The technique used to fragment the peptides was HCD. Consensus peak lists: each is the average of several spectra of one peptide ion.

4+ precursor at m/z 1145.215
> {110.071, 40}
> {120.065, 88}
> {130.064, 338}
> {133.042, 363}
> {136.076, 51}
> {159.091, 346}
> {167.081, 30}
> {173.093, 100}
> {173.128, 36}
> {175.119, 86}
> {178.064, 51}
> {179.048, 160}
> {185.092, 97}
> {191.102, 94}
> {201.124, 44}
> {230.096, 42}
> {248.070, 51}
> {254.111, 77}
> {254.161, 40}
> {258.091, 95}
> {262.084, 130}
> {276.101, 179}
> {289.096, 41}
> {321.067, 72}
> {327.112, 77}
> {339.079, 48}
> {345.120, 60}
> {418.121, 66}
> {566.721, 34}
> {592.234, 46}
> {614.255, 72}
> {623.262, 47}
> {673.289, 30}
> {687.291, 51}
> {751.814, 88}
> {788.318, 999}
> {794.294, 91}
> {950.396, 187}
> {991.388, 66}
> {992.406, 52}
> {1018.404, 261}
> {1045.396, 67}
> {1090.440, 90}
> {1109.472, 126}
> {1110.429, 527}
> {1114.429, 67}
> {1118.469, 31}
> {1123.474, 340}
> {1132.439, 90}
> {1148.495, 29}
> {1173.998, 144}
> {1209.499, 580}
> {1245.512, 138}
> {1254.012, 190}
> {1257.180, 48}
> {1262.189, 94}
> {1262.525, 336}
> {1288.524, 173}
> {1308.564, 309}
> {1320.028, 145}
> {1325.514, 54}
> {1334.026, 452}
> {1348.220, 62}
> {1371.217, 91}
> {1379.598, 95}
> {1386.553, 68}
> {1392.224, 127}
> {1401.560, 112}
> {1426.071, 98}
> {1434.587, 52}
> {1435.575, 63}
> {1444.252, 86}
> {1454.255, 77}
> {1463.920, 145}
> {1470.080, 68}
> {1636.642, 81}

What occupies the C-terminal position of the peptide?
The residue is threonine (T).

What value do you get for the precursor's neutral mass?
That works out to 4576.831 Da: (m/z − 1.00728) × 4.

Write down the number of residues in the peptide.
Residue count: 37.

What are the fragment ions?
m/z 120.07: y1 +T
m/z 191.10: y2 +A
m/z 794.29: y6
m/z 950.40: y7 +R
m/z 1110.43: y8 +C[Carbamidomethyl]
m/z 1209.50: y9 +V
m/z 1308.56: y10 +V
m/z 1379.60: y11 +A
m/z 254.16: b2 +RP
m/z 673.29: b5 +VC[Carbamidomethyl]C[Carbamidomethyl]
m/z 788.32: b6 +D
m/z 1045.40: b8 +PC[Carbamidomethyl]
m/z 1132.44: b9 +S
m/z 566.72: b9^2+
m/z 1245.51: b10 +L
m/z 623.26: b10^2+
m/z 687.29: b11^2+ +Q
m/z 751.81: b12^2+ +E
m/z 1018.40: b16^2+
m/z 1123.47: b18^2+ +PI
m/z 1174.00: b19^2+ +T
m/z 1254.01: b20^2+ +C[Carbamidomethyl]
m/z 1334.03: b21^2+ +C[Carbamidomethyl]
m/z 1426.07: b23^2+ +PS
m/z 1262.19: b31^3+
m/z 173.09: y2-H2O
m/z 1114.43: b9-H2O
m/z 614.26: b10-H2O^2+
m/z 1325.51: b21-NH3^2+
m/z 167.08: internal-PS-H2O
m/z 173.13: internal-SL-CO
m/z 185.09: internal-PS
m/z 201.12: internal-SL
m/z 230.10: internal-PC[Carbamidomethyl]-CO
m/z 248.07: internal-C[Carbamidomethyl]S
m/z 258.09: internal-PC[Carbamidomethyl]
m/z 262.08: internal-TC[Carbamidomethyl]
m/z 321.07: internal-C[Carbamidomethyl]C[Carbamidomethyl]
m/z 327.11: internal-PC[Carbamidomethyl]S-H2O
m/z 345.12: internal-PC[Carbamidomethyl]S
m/z 418.12: internal-C[Carbamidomethyl]C[Carbamidomethyl]P
m/z 133.04: imm. C(cam)
m/z 159.09: imm. W
m/z 1262.53: b31^3+ isotope

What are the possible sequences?
RPVC[Carbamidomethyl]C[Carbamidomethyl]DPC[Carbamidomethyl]SLQEGC[Carbamidomethyl]C[Carbamidomethyl]RPITC[Carbamidomethyl]C[Carbamidomethyl]PSSC[Carbamidomethyl]TAVVC[Carbamidomethyl]RPC[Carbamidomethyl]C[Carbamidomethyl]WAT, probability 99%